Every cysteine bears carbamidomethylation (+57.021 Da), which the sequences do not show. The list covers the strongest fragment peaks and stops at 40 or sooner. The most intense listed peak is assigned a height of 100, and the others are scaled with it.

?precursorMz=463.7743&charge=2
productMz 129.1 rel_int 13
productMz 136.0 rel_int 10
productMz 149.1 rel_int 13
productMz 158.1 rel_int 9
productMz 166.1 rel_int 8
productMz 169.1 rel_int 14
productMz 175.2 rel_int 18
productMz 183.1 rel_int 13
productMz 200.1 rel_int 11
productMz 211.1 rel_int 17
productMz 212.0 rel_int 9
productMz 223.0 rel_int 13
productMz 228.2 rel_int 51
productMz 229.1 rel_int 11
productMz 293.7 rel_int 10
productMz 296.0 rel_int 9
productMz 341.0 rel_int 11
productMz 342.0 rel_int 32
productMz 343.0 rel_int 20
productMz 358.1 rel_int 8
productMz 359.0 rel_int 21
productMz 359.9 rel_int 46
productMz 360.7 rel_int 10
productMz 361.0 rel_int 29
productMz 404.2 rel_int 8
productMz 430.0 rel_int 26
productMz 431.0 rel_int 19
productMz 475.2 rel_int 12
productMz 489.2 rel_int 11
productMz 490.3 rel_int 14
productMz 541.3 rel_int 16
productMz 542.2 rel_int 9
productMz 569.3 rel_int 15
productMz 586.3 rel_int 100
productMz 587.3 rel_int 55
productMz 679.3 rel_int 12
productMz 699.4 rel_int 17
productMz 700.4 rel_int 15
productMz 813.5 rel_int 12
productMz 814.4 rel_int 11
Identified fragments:
ion	m/z
y(1)-NH3	158.1
y(1)	175.2
a(2)	200.1
b(2)-NH3	211.1
b(2)	228.2
y(5)++	293.7
y(4)	489.2
y(5)-NH3	569.3
y(5)	586.3
y(6)	699.4
y(7)	813.5
What it could be: {"LNLPNTVR": "confident, 99%"}
Modified residues: none
Chemical formula: C40H71N13O12
Calculated monoisotopic mass: 925.5345 Da
Error: -0.5 ppm
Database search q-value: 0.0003
From protein: DNA-directed RNA polymerase subunit beta (rpoB, Q110H1)
Position in protein: 275-282
Species: Trichodesmium erythraeum

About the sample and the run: Sample origin: Trichodesmium erythraeum IMS101. Experimental condition: strain: IMS101. Digestion of the proteins employed trypsin. Acquired on Orbitrap Fusion. Expect fragment mass errors of up to 0.5 m/z.